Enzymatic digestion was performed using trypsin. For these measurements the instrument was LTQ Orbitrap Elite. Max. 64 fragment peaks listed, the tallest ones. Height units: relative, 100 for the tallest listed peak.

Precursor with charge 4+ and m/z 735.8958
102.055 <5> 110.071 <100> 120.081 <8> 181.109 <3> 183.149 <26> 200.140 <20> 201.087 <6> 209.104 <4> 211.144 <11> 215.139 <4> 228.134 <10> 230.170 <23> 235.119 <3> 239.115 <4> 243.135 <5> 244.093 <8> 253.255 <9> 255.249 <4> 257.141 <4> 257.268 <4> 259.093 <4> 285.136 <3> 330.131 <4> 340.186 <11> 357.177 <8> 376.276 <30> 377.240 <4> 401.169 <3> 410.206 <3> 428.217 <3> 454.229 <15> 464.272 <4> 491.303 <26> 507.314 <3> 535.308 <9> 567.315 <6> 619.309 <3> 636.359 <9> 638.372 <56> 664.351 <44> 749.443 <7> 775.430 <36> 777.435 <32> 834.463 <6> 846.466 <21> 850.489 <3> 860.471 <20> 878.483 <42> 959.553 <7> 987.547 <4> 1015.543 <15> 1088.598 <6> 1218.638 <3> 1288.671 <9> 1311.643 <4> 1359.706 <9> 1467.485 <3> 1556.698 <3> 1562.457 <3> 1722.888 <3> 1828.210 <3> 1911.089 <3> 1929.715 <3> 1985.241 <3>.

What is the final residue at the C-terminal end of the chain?
Lysine (K)

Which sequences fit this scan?
[TMT6plex]-FSAELTHPIENIAAEEIAHFDK[TMT6plex] - 0.99

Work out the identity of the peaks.
y1 376.276; y2 491.303; y3 638.372; y4 775.430; y5 846.466; y6 959.553; y7 1088.598; y9 1288.671; y10 1359.706; b1 377.240; b2 464.272; b3 535.308; b4 664.351; b5 777.435; b6 878.483; b7 1015.543; b6-H2O 860.471; a3 507.314; a4 636.359; a5 749.443; a6 850.489; a7 987.547; int(AH-CO) 181.109; int(PI-CO) 183.149; int(NI-CO) 200.140; int(AE) 201.087; int(AH) 209.104; int(PI) 211.144; int(LT) 215.139; int(NI) 228.134; int(HP) 235.119; int(TH) 239.115; int(EL) 243.135; int(EN) 244.093; int(HF-CO) 257.141; int(EE) 259.093; int(HF) 285.136; int(AEE) 330.131; int(PIE) 340.186; int(IEN) 357.177; int(AAEE) 401.169; int(ENIA) 428.217; int(PIEN) 454.229; int(PIENI) 567.315; E immonium 102.055; H immonium 110.071; F immonium 120.081; cleaved tag 230.170

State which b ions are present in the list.
b1, b2, b3, b4, b5, b6 and b7.

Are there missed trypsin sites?
There are none.

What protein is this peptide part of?
C1q domain-containing protein (MGAL_10B028338, A0A8B6BQU4), residues 109 to 130 (other genes whose proteins hold it: 3).